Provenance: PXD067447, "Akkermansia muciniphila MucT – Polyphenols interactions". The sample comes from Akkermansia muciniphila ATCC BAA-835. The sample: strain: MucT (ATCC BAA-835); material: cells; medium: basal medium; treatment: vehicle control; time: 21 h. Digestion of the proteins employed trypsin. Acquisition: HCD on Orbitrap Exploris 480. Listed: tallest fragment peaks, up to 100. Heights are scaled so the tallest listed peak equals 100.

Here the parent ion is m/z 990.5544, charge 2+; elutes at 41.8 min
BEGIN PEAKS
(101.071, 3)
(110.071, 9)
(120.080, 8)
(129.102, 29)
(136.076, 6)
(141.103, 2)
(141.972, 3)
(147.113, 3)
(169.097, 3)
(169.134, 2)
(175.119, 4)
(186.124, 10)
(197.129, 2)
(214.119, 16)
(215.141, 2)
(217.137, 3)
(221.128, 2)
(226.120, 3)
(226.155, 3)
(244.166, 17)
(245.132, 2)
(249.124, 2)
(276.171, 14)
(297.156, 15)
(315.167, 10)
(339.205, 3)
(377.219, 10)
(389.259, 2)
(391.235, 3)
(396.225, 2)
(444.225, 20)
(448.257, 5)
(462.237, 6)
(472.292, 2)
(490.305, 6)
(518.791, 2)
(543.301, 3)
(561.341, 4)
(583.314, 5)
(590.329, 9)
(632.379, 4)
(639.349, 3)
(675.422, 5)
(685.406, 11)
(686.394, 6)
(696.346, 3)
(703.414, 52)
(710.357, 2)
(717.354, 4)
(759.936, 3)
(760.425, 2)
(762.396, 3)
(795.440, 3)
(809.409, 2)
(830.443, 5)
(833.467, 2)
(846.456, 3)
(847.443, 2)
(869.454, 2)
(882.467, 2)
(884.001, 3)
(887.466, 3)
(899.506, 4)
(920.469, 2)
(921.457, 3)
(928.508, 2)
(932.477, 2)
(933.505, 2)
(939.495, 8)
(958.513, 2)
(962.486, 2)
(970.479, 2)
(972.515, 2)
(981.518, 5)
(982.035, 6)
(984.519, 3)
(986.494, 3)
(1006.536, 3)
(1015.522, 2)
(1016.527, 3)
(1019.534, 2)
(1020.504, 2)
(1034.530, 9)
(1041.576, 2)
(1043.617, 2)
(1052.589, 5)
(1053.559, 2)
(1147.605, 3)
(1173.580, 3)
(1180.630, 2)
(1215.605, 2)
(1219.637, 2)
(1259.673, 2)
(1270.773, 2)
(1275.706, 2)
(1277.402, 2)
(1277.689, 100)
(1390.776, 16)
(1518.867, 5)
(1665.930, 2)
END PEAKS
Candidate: NVTFKIPQLGSYALGFPK - near certain
Chemical formula: C95H146N22O24; Monoisotopic mass: 1979.0880 Da; Matched intensity: 75%; Backbone bonds with an ion: 16 of 17; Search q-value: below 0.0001; Protein: PDZ domain-containing protein (Amuc_2107, B2UPN8); Location: 625-642; Species: Akkermansia muciniphila; Precursor neutral mass: 1979.094 Da
Annotation: 1277.689 y12 | 703.414 b6 | 129.102 y1-H2O | 444.225 b4-H2O | 244.166 y2 | 214.119 b2 | 1390.776 y13 | 297.156 b3-H2O | 276.171 internal-FK | 685.406 b6-H2O | 377.219 internal-TFK | 186.124 a2 | 315.167 b3 | 590.329 b5 | 939.495 y9 | 120.080 immonium F | 490.305 internal-TFKI | 982.035 parent-NH3++ | 462.237 b4 | 686.394 b6-NH3 | 136.076 immonium Y | 1518.867 y14 | 1052.589 y10 | 675.422 a6 | 448.257 y4 | 561.341 y5 | 632.379 y6 | 639.349 y12++ | 226.155 y2-H2O | 795.440 y7 | 391.235 y3 | 759.936 y14++ | 226.120 internal-PQ | 101.071 immonium Q | 147.113 y1 | 884.001 y16++ | 339.205 internal-IPQ | 1180.630 y11 | 1259.673 y12-H2O | 249.124 internal-TF | 833.467 y15++ | 882.467 y8 | 396.225 internal-PQLG | 221.128 internal-TF-CO | 1665.930 y15